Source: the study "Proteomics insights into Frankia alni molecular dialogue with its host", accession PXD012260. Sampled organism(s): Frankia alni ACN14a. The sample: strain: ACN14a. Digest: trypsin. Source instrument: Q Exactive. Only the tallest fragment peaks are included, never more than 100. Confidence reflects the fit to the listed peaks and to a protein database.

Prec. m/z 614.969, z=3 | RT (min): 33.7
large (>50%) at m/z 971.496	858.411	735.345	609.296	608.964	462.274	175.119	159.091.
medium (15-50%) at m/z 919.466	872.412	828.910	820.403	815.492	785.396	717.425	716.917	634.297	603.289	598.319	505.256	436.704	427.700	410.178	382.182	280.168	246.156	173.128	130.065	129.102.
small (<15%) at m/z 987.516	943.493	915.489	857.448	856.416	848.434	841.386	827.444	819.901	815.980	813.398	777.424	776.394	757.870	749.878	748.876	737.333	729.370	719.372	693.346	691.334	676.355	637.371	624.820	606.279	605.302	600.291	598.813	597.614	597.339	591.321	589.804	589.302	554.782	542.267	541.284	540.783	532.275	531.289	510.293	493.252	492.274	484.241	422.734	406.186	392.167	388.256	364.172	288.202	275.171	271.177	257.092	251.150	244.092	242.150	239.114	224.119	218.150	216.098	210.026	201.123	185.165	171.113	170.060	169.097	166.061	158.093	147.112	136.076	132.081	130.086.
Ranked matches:
1) WSALRDEIHTEVC[+57.0215]AR	0.99
Mods: carbamidomethylation on C13; Formula: C78H123N25O25S; Theoretical neutral mass: 1841.8843 Da; Matched intensity: 50%; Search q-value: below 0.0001; From protein: Trehalase (FRAAL4527, Q0RH64); Residues: 447-461; Observed mass: 1841.885 Da
Matched peaks:
mz,ion
158.093,y1-NH3+
159.091,immonium W
175.119,y1+
239.114,internal HT
246.156,y2+
251.150,internal IH
406.186,y3+
427.700,y7-H2O++
436.704,y7++
484.241,y8-H2O++
493.252,y8++
505.256,y4+
554.782,b9++
605.302,b10++
606.279,y10-H2O++
608.964,precursor-H2O+++
609.296,precursor-NH3+++
634.297,y5+
719.372,b12++
729.370,b6+
735.345,y6+
749.878,y12++
776.394,y13-H2O++
785.396,y13++
819.901,y14-H2O++
820.403,y14-NH3++
828.910,y14++
841.386,b7-NH3+
858.411,b7+
872.412,y7+
971.496,b8+